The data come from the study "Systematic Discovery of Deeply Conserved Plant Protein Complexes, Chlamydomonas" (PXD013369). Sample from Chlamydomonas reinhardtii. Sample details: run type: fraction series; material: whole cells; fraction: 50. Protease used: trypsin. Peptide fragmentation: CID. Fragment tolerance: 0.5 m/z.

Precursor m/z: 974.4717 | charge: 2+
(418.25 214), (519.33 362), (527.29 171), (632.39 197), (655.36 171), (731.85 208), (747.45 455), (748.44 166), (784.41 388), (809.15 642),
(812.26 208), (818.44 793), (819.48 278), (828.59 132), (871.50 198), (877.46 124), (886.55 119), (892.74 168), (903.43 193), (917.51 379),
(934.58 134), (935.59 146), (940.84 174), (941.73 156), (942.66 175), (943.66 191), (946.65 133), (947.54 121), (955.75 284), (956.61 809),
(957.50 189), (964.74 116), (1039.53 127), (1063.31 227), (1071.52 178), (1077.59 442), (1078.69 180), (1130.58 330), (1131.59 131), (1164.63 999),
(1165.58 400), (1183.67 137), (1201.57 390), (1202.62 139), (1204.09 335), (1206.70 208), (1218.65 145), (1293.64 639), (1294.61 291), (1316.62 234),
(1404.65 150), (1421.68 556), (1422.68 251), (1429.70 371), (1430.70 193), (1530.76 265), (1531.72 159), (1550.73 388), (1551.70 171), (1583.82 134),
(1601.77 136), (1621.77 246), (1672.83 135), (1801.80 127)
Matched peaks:
418.25  y4
519.33  y5
527.29  b6
632.39  y6
655.36  b7
747.45  y7
748.44  y7 iso1
784.41  b8
818.44  y8
819.48  y8 iso1
871.50  b9
903.43  y17^2
917.51  y9
1077.59  y10
1078.69  y10 iso1
1130.58  b11
1131.59  b11 iso1
1164.63  y11
1165.58  y11 iso1
1183.67  b12-18
1201.57  b12
1202.62  b12 iso1
1293.64  y12
1294.61  y12 iso1
1316.62  b13
1404.65  y13-17
1421.68  y13
1422.68  y13 iso1
1429.70  b14
1430.70  b14 iso1
1530.76  b15
1531.72  b15 iso1
1550.73  y14
1551.70  y14 iso1
1583.82  b16-18
1601.77  b16
1621.77  y15
1672.83  b17
1801.80  b18
Leading candidate: AALAAEQESC[Carbamidomethyl]VADLTAAEK
Chance of being right: 99%
Modifications: carbamidomethylation on C10; Monoisotopic mass: 1946.9255 Da; Error: +1.7 ppm; Intensity explained: 68%; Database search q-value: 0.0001; Protein: Uncharacterized protein (CHLRE_10g435200v5, A8IGN3); Position in protein: 75-93; Protein's organism: Chlamydomonas reinhardtii; Measured neutral mass: 1946.929 Da